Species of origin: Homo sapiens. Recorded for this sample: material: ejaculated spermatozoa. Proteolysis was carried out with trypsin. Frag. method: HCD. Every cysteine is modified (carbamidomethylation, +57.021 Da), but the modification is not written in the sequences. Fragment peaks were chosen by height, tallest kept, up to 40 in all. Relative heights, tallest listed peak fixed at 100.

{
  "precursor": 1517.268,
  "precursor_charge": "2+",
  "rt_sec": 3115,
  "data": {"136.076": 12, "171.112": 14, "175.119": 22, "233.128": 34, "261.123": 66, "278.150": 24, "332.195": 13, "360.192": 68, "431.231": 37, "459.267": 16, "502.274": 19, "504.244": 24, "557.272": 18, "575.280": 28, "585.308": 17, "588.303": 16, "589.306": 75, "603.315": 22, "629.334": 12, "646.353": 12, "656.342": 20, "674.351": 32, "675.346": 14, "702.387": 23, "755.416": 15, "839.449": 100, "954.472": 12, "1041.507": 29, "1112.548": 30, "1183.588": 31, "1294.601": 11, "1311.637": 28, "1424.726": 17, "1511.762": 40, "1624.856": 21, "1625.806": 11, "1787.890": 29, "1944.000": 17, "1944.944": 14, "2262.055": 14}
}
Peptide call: AVGSPYVVESTGVYLSIQAASDHISAGAQR
Probability: 0.99
Mods: none
Molecular formula: C132H209N37O45
Calculated mass: 3032.5203 Da
From protein: Glyceraldehyde-3-phosphate dehydrogenase, testis-specific (GAPDHS, O14556)
Residues: 160-189
Precursor neutral mass: 3032.521 Da
Order not shown by the fragments: A1-V2, G3-Y6, V8-T11, G12-V13, G27-Q29
Peaks accounted for:
136.076 → imm(Y)
171.112 → b2
175.119 → y1
233.128 → internal PY-CO
261.123 → internal PY
360.192 → internal PYV
431.231 → y4
502.274 → y5
557.272 → b6-H2O
575.280 → b6
588.303 → internal PYVVE
589.306 → y6
646.353 → a7
656.342 → b7-H2O
674.351 → b7
702.387 → y7
755.416 → b8-H2O
839.449 → y8
954.472 → y9
1041.507 → y10
1112.548 → y11
1183.588 → y12
1294.601 → y13-NH3
1311.637 → y13
1424.726 → y14
1511.762 → y15
1624.856 → y16
1787.890 → y17
1944.000 → y19